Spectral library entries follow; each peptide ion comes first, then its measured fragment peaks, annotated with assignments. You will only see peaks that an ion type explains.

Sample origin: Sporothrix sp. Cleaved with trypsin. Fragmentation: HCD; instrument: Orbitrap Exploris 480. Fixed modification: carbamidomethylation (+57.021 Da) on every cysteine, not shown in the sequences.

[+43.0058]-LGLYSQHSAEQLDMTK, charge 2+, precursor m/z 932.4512
1) 129.10: 95% = a(1)
2) 130.09: 40% = y(1)-NH3
3) 136.08: 100% = imm Y
4) 147.11: 89% = y(1)
5) 157.10: 37% = b(1)
6) 201.12: 32% = LD-CO internal
7) 214.12: 93% = b(2)
8) 229.12: 25% = LD internal
9) 230.15: 26% = y(2)-H2O
10) 248.16: 68% = y(2)
11) 249.16: 25% = LY-CO internal
12) 277.15: 65% = LY internal
13) 299.21: 44% = a(3)
14) 327.20: 83% = b(3)
15) 379.20: 73% = y(3)
16) 490.27: 36% = b(4)
17) 494.23: 55% = y(4)
18) 580.27: 26% = y(10)^2+
19) 607.31: 40% = y(5)
20) 687.82: 42% = y(12)^2+
21) 769.34: 64% = y(13)^2+
22) 854.40: 46% = y(15)^2+
23) 923.44: 26% = p-H2O^2+
24) 935.45: 31% = y(8)
25) 1022.48: 78% = y(9)
26) 1159.54: 99% = y(10)
27) 1374.63: 50% = y(12)
28) 1537.70: 33% = y(13)
Certainty: good